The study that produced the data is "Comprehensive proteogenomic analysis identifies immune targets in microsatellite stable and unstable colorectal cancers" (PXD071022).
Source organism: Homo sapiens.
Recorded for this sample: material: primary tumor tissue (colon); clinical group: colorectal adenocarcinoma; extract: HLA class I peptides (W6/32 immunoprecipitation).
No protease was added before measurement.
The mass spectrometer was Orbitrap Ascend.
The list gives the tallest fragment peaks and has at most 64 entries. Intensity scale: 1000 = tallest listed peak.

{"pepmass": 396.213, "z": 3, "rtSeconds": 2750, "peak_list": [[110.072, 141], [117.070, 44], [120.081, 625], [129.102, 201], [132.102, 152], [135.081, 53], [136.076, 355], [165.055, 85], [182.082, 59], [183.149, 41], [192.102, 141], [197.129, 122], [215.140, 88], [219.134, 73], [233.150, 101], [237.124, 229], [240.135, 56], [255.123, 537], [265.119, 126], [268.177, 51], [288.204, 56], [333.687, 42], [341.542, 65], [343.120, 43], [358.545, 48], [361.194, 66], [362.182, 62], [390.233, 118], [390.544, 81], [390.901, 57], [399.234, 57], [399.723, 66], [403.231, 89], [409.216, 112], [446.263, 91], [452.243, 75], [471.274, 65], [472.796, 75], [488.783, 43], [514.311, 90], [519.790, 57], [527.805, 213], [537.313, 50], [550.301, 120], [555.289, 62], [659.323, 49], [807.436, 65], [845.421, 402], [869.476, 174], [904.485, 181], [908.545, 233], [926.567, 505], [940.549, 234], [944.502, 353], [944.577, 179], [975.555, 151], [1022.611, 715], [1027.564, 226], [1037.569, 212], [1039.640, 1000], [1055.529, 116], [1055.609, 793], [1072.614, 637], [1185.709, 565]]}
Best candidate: ELHEKFDRL
Confidence: 0.99
Close rivals: none in contention
Mods: none
Formula: C53H83N15O16
Calculated mass: 1185.6142 Da
Intensity explained: 20%
Cleavages seen: 7 of 8
Protein: Septin-6 (SEPTIN6, Q14141)
Measured neutral mass: 1185.617 Da
Peak annotations:
imm(H): 110.072
imm(F): 120.081
y1: 132.102
a2: 215.140
b4 2+: 255.123
y2: 288.204
b3-H2O: 362.182
y3: 403.231
y4: 550.301
y6: 807.436
y7: 944.502
b8: 1055.529